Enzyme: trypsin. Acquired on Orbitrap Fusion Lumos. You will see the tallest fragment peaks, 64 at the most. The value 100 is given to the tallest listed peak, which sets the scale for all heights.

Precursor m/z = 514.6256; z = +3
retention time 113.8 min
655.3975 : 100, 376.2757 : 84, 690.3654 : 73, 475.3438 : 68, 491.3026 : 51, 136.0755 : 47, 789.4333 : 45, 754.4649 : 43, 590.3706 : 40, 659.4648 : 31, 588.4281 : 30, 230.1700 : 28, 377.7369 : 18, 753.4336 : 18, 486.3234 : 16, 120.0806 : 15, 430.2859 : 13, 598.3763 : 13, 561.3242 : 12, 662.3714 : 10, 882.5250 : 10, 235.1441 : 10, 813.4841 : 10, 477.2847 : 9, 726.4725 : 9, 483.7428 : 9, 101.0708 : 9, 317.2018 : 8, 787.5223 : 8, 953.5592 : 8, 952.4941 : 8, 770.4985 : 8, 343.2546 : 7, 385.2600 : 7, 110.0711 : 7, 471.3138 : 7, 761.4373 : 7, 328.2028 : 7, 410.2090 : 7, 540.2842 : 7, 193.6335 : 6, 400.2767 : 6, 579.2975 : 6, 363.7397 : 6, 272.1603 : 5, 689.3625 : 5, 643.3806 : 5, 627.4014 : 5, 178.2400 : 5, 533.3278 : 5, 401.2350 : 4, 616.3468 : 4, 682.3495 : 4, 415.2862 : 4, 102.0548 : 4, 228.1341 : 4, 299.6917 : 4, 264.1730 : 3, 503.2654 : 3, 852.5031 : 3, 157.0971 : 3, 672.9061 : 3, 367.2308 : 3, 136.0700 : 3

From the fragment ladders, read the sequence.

Precursor at m/z 514.6256 and 3+, hence neutral mass 1540.855 Da.

The y ladder begins at 19.018 (water plus a proton) and is read from the C-terminus:
y1 376.2757: +357.2579 = K(+229.16)
y2 491.3026: +115.0269 = D
y3 590.3706: +99.0680 = V
y4 753.4336: +163.0630 = Y
y5 852.5031: +99.0695 = V
Interval from the last y ion to the full peptide (MH+): 689.36 = a gap that this step does not resolve

b series, reading in from the N-terminus, initial value a proton (1.007):
b1 317.2018: +316.1945 = S with the terminal +229.16
b3 561.3242: +244.1224 = a gap that fits F + P, or L/I + M (order open)
b4 690.3654: +129.0412 = E
b5 789.4333: +99.0679 = V
b6 952.4941: +163.0608 = Y
Gap from the last b ion to MH+ - H2O: 571.36 = a gap that this step does not resolve

So far the sequence reads (tmt)-S<gap 244.1224>EVYVDK(tmt), with masses in place of the unread parts.

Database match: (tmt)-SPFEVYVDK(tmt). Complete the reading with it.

PF weighs 244.121, for the gap of 244.1224.
Whole peptide: calculated 1540.854 Da, measured 1540.855.

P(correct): 0.99
Ion assignments:
* 102.0548 = imm. E
* 120.0806 = imm. F
* 136.0755 = imm. Y
* 230.1700 = tag ion
* 317.2018 = b1
* 376.2757 = y1
* 491.3026 = y2
* 533.3278 = a3
* 561.3242 = b3
* 590.3706 = y3
* 662.3714 = a4
* 690.3654 = b4
* 753.4336 = y4
* 761.4373 = a5
* 789.4333 = b5
* 852.5031 = y5
* 952.4941 = b6